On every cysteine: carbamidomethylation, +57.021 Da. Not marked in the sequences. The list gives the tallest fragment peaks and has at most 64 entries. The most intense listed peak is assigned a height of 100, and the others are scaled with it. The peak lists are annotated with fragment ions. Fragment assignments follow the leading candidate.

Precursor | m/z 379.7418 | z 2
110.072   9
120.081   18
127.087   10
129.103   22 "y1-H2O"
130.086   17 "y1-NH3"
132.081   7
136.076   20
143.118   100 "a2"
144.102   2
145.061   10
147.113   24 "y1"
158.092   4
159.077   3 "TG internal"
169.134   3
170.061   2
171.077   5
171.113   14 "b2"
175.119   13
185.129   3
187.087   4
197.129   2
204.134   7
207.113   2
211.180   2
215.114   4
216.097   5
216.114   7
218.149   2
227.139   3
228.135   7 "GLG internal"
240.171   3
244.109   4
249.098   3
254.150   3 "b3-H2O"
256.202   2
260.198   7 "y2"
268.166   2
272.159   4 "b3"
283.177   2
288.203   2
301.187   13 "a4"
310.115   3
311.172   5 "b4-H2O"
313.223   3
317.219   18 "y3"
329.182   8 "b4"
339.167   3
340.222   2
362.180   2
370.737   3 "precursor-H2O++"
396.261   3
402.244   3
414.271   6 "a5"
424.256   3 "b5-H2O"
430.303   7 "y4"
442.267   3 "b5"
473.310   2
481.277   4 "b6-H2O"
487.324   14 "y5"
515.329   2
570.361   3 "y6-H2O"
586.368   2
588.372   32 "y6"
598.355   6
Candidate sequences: {"GLTGLGLK": "confident, 99%"}
PTMs: none; Formula: C34H63N9O10; Theoretical neutral mass: 757.4698 Da; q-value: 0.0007; Precursor neutral mass: 757.469 Da

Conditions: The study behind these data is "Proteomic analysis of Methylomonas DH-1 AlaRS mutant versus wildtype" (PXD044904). Taxonomy: Methylomonas sp. Conditions of this sample: strain: DH-1; material: cells; medium: nitrate mineral salts medium with 20% methane. The peptides result from digestion with trypsin. Fragment spectra were generated by HCD and measured on Q Exactive Plus.